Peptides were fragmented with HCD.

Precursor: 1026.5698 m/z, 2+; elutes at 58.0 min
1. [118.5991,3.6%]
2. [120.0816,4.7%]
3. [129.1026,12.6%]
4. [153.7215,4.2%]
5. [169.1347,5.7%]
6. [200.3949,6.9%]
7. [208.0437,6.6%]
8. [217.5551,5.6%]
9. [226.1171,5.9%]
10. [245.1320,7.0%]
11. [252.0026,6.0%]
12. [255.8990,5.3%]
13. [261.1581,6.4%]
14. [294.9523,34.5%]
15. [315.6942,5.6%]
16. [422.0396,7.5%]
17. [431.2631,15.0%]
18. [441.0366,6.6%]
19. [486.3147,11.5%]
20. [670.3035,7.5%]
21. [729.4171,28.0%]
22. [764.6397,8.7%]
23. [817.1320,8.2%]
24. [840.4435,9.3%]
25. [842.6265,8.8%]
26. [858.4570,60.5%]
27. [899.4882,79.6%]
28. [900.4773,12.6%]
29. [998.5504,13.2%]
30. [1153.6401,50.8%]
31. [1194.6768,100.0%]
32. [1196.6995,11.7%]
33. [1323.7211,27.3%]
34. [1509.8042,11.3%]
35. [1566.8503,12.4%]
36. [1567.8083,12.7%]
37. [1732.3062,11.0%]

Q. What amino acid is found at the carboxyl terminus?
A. That is lysine (K).

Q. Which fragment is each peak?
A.
129.1026  y1-H2O
245.1320  int LM
261.1581  y2
431.2631  y4
486.3147  b4
729.4171  b6
840.4435  y15²⁺
858.4570  b7
899.4882  y8
998.5504  y9
1153.6401  b10
1194.6768  y11
1323.7211  y12
1509.8042  y13

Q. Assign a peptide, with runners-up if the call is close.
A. KLMLGWEPVVPLEEGLNK
Reliability: 99%
Competing matches: -

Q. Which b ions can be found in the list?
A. b4, b6, b7 and b10.

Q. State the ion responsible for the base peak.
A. m/z 1194.6768: y11, the last 11 residues (PVVPLEEGLNK), charge 1+.

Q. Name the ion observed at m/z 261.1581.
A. Peak m/z 261.1581 -> y2: the last 2 residues (NK), charge 1+.